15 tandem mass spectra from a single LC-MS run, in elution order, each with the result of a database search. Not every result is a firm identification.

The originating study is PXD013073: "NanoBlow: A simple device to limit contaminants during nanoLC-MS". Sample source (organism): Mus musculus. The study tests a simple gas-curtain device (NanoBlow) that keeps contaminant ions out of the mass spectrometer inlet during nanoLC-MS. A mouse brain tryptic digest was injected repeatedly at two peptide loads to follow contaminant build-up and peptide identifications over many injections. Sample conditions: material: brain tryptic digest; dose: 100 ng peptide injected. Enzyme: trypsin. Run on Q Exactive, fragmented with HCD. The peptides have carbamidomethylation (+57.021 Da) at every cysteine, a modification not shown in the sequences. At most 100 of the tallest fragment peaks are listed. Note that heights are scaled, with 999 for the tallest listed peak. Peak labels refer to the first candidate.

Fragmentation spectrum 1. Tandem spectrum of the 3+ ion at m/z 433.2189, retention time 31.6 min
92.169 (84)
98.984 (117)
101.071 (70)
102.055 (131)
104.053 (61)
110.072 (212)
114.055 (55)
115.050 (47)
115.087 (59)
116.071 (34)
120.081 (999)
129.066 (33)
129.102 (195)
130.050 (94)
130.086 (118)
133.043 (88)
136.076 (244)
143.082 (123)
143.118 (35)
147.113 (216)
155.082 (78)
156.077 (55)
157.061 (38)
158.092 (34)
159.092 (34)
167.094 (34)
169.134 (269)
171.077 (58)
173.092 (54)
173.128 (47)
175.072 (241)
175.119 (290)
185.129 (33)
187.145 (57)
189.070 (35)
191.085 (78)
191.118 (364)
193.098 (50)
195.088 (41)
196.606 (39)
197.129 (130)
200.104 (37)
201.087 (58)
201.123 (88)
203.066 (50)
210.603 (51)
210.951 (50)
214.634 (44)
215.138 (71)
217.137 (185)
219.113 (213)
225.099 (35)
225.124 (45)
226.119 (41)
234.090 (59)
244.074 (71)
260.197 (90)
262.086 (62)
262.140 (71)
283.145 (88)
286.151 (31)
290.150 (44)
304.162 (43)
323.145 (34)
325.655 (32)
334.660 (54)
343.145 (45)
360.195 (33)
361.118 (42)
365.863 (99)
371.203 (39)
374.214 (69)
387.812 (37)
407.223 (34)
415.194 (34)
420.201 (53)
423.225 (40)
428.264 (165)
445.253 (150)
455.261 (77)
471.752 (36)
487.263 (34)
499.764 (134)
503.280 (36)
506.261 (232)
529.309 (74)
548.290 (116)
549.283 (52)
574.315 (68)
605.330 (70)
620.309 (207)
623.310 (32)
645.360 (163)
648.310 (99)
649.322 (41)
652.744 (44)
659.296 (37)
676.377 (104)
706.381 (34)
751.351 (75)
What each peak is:
175.119: y(1) +R
428.264: y(4) +PGV
214.634: y(4)^2+
529.309: y(5) +T
676.377: y(6) +F
407.223: y(7)^2+ +H
499.764: y(10)^2+ +GAG
548.290: y(11)^2+ +P
365.863: y(11)^3+
203.066: b(2) +DS
158.092: y(1)-NH3
175.072: a(2)
649.322: prec^2+
226.119: PGA internal
323.145: GAGH internal
420.201: PGAGH internal
110.072: imm. H
120.081: imm. F
Proposed peptides: {"DSPGAGHFTPGVR": "99%"}
Elemental formula: C56H84N18O18
Calculated monoisotopic mass: 1296.6211 Da
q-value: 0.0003
Likely interfering peptide: AFAAGADIK (2+), giving y(1) 147.113, b(2) 219.113, y(2) 260.197, b(3) 290.150, y(5) 503.280, y(6) 574.315, y(7) 645.360

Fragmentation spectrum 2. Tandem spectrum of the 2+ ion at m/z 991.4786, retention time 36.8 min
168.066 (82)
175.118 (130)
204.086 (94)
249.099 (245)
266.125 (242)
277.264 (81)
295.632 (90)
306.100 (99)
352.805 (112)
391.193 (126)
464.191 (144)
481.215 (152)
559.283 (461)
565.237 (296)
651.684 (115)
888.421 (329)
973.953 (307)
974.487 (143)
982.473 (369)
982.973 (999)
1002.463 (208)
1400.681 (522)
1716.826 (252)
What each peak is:
175.118: y(1) +R
391.193: y(3) +SE
559.283: y(5) +PA
888.421: y(8) +PTM
1002.463: y(9) +N
1400.681: y(13)
1716.826: y(16) +SQT
266.125: b(2) +QH
481.215: b(4) +SQ
249.099: b(2)-NH3
464.191: b(4)-NH3
565.237: b(5)-NH3
982.473: prec-H2O^2+
Proposed peptides: {"QHSQTPSTLNPTMPASER": "90%"}
Elemental formula: C81H132N26O30S
Calculated monoisotopic mass: 1980.9323 Da
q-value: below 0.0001

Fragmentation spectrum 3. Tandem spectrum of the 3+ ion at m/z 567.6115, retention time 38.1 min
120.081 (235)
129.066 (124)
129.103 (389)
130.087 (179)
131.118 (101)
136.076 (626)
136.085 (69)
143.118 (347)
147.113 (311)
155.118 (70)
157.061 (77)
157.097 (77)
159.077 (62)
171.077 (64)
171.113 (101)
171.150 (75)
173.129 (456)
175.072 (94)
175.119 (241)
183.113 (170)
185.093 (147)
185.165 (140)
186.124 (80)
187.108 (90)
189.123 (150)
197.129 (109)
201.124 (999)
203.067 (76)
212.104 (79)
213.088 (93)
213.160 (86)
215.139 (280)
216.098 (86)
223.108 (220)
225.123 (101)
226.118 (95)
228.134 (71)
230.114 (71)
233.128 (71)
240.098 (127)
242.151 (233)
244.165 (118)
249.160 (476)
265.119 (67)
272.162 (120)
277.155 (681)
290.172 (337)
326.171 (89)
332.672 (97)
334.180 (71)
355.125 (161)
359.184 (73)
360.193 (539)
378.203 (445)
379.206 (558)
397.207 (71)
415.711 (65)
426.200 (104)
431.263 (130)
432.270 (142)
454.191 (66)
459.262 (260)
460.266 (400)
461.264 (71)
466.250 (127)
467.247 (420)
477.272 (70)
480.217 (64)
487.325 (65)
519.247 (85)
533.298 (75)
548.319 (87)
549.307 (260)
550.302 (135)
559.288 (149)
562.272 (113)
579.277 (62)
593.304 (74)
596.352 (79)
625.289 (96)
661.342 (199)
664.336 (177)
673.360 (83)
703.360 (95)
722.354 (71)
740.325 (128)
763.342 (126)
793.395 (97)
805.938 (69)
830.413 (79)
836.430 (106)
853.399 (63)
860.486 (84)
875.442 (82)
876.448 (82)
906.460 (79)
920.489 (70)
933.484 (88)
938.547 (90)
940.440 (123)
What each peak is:
175.119: y(1) +R
625.289: y(5)
740.325: y(6) +D
853.399: y(7) +I
940.440: y(8) +S
519.247: y(9)^2+ +P
593.304: b(5)
664.336: b(6) +A
332.672: b(6)^2+
187.108: b(3)-H2O^2+
830.413: b(8)-H2O
415.711: b(8)-H2O^2+
136.076: imm. Y
Proposed peptides: {"HRPAMAPSIDEYTGR": "90%"}
Elemental formula: C72H113N23O23S
Calculated monoisotopic mass: 1699.8100 Da
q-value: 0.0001

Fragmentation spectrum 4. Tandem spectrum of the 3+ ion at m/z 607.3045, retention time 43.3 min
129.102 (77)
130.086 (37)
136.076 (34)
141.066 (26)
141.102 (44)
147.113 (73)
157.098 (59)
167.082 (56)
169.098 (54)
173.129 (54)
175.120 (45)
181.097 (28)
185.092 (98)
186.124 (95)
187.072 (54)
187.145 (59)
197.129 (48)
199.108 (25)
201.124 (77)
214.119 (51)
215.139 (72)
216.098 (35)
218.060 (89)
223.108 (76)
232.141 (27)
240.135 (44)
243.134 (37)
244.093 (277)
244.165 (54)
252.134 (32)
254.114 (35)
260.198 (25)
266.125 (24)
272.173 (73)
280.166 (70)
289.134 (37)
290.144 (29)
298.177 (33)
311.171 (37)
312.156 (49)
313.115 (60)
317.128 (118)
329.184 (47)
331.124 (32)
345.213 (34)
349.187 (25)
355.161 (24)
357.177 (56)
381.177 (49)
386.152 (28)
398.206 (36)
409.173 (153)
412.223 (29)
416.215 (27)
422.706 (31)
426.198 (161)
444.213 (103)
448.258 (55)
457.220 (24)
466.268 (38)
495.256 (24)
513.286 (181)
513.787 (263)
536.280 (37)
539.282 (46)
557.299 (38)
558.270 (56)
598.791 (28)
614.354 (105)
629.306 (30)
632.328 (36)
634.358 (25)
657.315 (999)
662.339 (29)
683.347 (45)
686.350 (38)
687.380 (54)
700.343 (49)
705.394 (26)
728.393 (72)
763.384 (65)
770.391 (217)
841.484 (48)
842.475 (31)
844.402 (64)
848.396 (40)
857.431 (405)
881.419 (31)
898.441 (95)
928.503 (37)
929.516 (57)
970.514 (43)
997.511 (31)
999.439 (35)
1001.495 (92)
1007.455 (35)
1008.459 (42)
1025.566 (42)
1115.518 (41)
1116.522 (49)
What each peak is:
147.113: y(1) +K
345.213: y(3) +PT
662.339: y(6) +ETS
763.384: y(7) +T
1007.455: y(9) +DE
266.125: b(2) +HQ
629.306: b(5) +SYL
700.343: b(6) +A
129.102: y(1)-H2O
130.086: y(1)-NH3
136.076: imm. Y
1008.459: y(9) isotope
Proposed peptides: {"HQSYLALDETETSPTK": "80%", "another sequence or form": "20%"}
Likely interfering peptide: PAPTVPAAPSSPDATSEPK (3+), giving b(2) 169.098, y(2) 244.165, b(5) 466.268, y(6) 632.328, b(7) 634.358, b(8) 705.394, y(8) 844.402, y(11) 1115.518

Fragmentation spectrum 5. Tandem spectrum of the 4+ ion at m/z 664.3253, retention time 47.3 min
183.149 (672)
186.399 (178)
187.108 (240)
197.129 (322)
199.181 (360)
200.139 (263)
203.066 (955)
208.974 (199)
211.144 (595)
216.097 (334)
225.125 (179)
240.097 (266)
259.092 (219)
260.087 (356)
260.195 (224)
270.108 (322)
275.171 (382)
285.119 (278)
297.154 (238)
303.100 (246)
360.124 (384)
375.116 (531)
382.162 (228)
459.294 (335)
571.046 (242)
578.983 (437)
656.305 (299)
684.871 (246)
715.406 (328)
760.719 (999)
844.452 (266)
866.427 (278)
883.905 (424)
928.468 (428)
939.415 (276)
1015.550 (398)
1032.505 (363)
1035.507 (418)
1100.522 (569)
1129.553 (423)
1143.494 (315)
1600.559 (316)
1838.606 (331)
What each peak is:
260.195: y(2) +LK
1032.505: y(9)
1129.553: y(10) +P
928.468: y(16)^2+
1035.507: y(18)^2+ +VD
760.719: y(20)^3+ +PI
203.066: b(2) +SD
260.087: b(3) +G
375.116: b(4) +D
270.108: GDP internal
Proposed peptides: {"SDGDPIVDPEKDKEPTEGQEEVLK": "90%"}
Elemental formula: C112H180N28O46
Calculated monoisotopic mass: 2653.2607 Da
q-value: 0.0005

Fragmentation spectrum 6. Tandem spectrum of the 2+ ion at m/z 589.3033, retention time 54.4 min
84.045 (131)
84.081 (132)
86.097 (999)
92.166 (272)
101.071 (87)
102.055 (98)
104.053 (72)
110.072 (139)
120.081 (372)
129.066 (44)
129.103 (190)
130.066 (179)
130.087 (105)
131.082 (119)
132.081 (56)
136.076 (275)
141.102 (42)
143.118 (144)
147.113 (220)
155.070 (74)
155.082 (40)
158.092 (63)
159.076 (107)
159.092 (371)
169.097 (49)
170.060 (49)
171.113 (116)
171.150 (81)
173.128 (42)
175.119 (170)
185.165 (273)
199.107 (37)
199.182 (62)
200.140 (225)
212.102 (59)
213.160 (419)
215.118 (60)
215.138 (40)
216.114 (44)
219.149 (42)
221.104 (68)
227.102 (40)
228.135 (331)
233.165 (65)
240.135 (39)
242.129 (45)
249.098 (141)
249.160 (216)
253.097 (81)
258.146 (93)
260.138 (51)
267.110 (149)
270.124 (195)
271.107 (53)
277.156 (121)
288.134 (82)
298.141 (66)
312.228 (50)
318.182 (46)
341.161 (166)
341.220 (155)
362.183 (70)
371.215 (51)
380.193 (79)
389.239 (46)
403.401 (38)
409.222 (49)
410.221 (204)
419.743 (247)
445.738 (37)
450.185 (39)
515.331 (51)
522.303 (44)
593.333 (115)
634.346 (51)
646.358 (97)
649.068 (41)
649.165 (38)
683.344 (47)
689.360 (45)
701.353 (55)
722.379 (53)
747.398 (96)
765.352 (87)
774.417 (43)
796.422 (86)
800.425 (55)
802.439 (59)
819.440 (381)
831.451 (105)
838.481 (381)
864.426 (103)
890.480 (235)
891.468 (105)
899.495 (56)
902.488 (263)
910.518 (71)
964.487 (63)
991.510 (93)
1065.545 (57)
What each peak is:
175.119: y(1) +R
409.222: y(3) +AY
522.303: y(4) +I
593.333: y(5) +A
722.379: y(6) +E
819.440: y(7) +P
410.221: y(7)^2+
890.480: y(8) +A
445.738: y(8)^2+
991.510: y(9) +T
288.134: b(2) +WT
158.092: y(1)-NH3
270.124: b(2)-H2O
341.161: b(3)-H2O
260.138: a(2)
298.141: APE internal
84.045: imm. E-H2O
86.097: imm. L/I
102.055: imm. E
136.076: imm. Y
159.092: imm. W
Proposed peptides: {"WTAPEAIAYR": "99%"}
Elemental formula: C55H80N14O15
Calculated monoisotopic mass: 1176.5928 Da
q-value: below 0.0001

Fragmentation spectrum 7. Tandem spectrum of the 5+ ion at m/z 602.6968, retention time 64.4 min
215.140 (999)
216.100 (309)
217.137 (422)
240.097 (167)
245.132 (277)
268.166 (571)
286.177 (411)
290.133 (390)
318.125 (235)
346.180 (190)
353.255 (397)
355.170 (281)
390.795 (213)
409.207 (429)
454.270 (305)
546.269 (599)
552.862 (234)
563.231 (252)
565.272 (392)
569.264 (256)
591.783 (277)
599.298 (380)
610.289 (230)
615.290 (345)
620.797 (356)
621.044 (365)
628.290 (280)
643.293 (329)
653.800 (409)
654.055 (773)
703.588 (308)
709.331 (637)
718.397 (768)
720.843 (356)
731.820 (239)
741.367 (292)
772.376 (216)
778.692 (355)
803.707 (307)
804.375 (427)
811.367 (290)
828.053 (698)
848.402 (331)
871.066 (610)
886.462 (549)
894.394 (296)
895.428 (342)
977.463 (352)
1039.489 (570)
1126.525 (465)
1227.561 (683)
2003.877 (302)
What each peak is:
409.207: y(3) +FDK
546.269: y(4) +H
709.331: y(5) +Y
355.170: y(5)^2+
895.428: y(7) +SV
1039.489: y(9) +GS
1126.525: y(10) +S
1227.561: y(11) +T
803.707: y(21)^3+
871.066: y(23)^3+ +MA
286.177: b(3) +LAT
268.166: b(3)-H2O
977.463: b(18)-NH3^2+
599.298: prec-NH3^5+
346.180: TLM internal
Proposed peptides: {"LATLMATEEGRPHFEVTSGSSVYHFDK": "90%"}
Elemental formula: C133H201N35O43S
Calculated monoisotopic mass: 3008.4338 Da
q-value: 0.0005

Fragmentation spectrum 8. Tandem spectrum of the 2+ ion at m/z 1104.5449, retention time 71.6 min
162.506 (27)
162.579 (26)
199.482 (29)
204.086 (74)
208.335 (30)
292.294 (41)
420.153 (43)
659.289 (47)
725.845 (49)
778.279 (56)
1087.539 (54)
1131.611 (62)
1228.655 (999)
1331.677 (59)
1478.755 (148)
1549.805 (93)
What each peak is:
1131.611: y(11)
1228.655: y(12) +P
1478.755: y(14) +SY
1549.805: y(15) +A
659.289: b(6)
Proposed peptides: {"DVESDLASYPPPTVSSSLTSR": "60%", "another sequence or form": "40%"}

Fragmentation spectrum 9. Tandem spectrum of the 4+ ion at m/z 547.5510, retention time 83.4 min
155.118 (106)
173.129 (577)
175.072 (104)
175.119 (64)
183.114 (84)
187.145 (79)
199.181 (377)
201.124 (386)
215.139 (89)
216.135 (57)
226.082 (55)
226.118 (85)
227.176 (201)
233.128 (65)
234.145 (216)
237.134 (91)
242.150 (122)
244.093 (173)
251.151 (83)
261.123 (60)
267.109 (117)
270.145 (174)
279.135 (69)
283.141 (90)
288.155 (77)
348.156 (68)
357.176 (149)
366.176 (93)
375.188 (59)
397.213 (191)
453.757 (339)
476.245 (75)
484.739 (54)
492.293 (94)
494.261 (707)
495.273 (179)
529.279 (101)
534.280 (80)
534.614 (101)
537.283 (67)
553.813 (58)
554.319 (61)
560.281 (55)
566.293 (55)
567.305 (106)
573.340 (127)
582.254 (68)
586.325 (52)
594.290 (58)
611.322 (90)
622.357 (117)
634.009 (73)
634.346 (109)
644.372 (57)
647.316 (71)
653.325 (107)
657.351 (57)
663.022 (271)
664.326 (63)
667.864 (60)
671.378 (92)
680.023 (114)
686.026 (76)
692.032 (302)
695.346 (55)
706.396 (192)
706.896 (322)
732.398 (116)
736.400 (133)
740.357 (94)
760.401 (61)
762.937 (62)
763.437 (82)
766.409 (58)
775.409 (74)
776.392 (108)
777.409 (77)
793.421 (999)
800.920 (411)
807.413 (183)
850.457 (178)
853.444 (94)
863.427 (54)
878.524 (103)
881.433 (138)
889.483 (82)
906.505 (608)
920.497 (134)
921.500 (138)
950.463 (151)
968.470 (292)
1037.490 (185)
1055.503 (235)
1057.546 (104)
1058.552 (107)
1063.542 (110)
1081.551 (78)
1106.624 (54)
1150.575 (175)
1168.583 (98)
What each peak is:
234.145: y(2) +SK
397.213: y(3) +Y
494.261: y(4) +P
622.357: y(5) +K
736.400: y(6) +N
793.421: y(7) +G
906.505: y(8) +L
453.757: y(8)^2+
1106.624: y(10) +SI
553.813: y(10)^2+
611.322: y(11)^2+ +D
667.864: y(12)^2+ +I
732.398: y(13)^2+ +E
800.920: y(14)^2+ +H
534.280: y(14)^3+
850.457: y(15)^2+ +V
567.305: y(15)^3+
634.009: y(17)^3+ +SI
663.022: y(18)^3+ +S
692.032: y(19)^3+ +S
201.124: b(2) +LS
288.155: b(3) +S
375.188: b(4) +S
853.444: b(8)
1081.551: b(10) +ID
1168.583: b(11) +S
216.135: y(2)-H2O
775.409: y(7)-H2O
776.392: y(7)-NH3
889.483: y(8)-NH3
183.114: b(2)-H2O
270.145: b(3)-H2O
357.176: b(4)-H2O
706.396: b(7)-H2O
1063.542: b(10)-H2O
1150.575: b(11)-H2O
173.129: a(2)
175.072: SS internal
199.181: IL-CO internal
227.176: IL internal
233.128: PY-CO internal
237.134: VH internal
261.123: PY internal
267.109: HE internal
348.156: PYS internal
366.176: VHE internal
534.614: y(14)^3+ isotope
554.319: y(10)^2+ isotope
634.346: y(17)^3+ isotope
Proposed peptides: {"LSSSIVHEIDSILGNKPYSK": "99%"}
Elemental formula: C97H159N25O32
Calculated monoisotopic mass: 2186.1583 Da
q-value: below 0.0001

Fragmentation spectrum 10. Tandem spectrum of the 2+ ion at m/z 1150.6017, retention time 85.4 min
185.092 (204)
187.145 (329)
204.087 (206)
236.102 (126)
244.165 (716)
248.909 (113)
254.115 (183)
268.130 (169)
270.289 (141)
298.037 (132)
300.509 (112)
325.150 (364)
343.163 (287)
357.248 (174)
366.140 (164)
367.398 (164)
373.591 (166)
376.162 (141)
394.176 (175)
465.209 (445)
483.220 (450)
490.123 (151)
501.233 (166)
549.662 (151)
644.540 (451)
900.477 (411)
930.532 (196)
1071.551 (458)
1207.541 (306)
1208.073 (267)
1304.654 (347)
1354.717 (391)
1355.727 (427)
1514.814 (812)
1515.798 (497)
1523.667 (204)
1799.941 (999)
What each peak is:
244.165: y(2) +PK
357.248: y(3) +I
930.532: y(8)
1514.814: y(14)
1799.941: y(17) +PST
900.477: y(17)^2+
1071.551: y(21)^2+
343.163: b(4)
501.233: b(6) +SA
325.150: b(4)-H2O
483.220: b(6)-H2O
185.092: PS internal
Proposed peptides: {"SAPSSAPSTPLSTDAPEFLSIPK": "90%"}
Elemental formula: C102H162N24O36
Calculated monoisotopic mass: 2299.1584 Da
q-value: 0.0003

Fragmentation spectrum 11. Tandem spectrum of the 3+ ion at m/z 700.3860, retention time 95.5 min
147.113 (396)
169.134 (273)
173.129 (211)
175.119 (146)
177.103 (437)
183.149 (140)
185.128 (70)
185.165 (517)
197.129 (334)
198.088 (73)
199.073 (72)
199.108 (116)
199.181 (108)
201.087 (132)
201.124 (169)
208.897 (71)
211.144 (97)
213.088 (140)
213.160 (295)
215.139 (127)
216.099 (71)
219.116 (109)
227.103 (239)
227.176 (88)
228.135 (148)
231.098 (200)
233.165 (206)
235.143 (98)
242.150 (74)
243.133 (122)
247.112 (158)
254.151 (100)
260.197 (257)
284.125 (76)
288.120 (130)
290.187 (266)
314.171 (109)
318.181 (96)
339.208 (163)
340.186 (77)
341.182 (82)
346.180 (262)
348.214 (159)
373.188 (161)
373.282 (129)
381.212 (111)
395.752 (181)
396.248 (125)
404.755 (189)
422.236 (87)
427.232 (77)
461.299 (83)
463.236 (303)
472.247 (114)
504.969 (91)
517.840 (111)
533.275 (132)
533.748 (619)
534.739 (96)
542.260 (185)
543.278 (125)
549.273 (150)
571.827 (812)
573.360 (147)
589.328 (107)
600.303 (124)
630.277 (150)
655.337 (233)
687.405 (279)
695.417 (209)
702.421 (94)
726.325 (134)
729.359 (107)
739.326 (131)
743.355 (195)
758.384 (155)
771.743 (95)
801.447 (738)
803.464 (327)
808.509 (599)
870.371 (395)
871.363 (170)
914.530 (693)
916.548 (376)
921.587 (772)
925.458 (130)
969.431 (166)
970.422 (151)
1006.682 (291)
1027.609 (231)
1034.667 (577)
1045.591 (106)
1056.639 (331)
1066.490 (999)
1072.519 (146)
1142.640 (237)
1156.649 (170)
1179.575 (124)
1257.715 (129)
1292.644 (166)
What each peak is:
147.113: y(1) +K
260.197: y(2) +L
373.282: y(3) +L
573.360: y(5) +AE
687.405: y(6) +N
801.447: y(7) +N
914.530: y(8) +L
1027.609: y(9) +I
1156.649: y(10) +E
1257.715: y(11) +T
213.160: b(2) +IV
543.278: b(5) +ENS
743.355: b(7) +EA
1072.519: b(10) +VTE
726.325: b(7)-NH3
925.458: b(9)-H2O
185.165: a(2)
288.120: SEA internal
314.171: AEL internal
Proposed peptides: {"IVENSEAVTEILNNAELLK": "99%"}
Elemental formula: C91H155N23O33
Calculated monoisotopic mass: 2098.1158 Da
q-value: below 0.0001

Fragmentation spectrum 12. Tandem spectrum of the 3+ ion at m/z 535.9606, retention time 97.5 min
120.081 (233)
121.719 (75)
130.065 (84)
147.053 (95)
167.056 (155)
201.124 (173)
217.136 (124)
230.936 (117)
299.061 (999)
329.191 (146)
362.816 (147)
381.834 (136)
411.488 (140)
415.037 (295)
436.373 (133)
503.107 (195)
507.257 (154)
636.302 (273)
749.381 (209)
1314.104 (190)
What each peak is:
507.257: y(4)
636.302: y(5) +E
749.381: y(6) +L
201.124: a(2)
Proposed peptides: {"EVMLALTVLETCVK": "60%", "another sequence or form": "40%"}

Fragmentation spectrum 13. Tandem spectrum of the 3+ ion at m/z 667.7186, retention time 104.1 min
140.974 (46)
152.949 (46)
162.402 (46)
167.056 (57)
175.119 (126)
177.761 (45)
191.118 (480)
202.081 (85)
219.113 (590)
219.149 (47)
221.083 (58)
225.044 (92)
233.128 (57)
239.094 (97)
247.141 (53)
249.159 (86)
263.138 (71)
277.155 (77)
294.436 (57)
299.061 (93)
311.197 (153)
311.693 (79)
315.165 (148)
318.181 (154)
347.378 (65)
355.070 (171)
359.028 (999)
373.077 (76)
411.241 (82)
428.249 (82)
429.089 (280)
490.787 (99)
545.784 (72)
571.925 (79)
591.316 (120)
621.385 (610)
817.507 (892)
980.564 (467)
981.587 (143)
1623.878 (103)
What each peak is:
175.119: y(1) +R
411.241: y(3) +VH
621.385: y(5) +PL
311.197: y(5)^2+
817.507: y(7) +PV
980.564: y(8) +Y
490.787: y(8)^2+
219.113: b(2) +AF
318.181: b(3) +V
191.118: a(2)
202.081: SN internal
249.159: YL-CO internal
263.138: VY internal
277.155: YL internal
315.165: LSN internal
428.249: LSNL internal
Proposed peptides: {"AFVYLSNLLYPVPLVHR": "90%"}
Elemental formula: C98H149N23O22
Calculated monoisotopic mass: 2000.1248 Da
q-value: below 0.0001

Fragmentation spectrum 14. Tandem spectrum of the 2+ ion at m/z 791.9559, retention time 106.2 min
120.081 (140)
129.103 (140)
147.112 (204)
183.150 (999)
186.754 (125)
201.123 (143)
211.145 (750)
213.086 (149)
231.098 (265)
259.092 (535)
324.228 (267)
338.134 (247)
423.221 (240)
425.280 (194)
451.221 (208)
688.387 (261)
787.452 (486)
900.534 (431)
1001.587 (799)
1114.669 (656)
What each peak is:
147.112: y(1) +K
688.387: y(6)
787.452: y(7) +V
900.534: y(8) +L
1001.587: y(9) +T
1114.669: y(10) +L
259.092: b(2) +EE
129.103: y(1)-H2O
338.134: b(3)-H2O
451.221: b(4)-H2O
231.098: a(2)
183.150: PI-CO internal
211.145: PI internal
324.228: PIL internal
Proposed peptides: {"EEPILTLVDEAIIK": "99%"}
Elemental formula: C72H123N15O24
Calculated monoisotopic mass: 1581.8865 Da
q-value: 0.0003

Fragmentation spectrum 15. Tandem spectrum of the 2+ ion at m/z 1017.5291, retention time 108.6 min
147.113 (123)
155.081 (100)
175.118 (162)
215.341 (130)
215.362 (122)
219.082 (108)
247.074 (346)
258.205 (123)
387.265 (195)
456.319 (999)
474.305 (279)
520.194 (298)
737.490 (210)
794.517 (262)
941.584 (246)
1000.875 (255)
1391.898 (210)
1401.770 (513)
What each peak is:
147.113: y(1) +K
456.319: y(4) +PVI
737.490: y(7) +PLA
794.517: y(8) +G
941.584: y(9) +F
1401.770: y(13)
247.074: b(2) +DM
520.194: b(4) +LC
219.082: a(2)
155.081: GP internal
Proposed peptides: {"DMLCITEETFGPLAPVIK": "90%"}
Elemental formula: C91H148N20O28S2
Calculated monoisotopic mass: 2033.0213 Da
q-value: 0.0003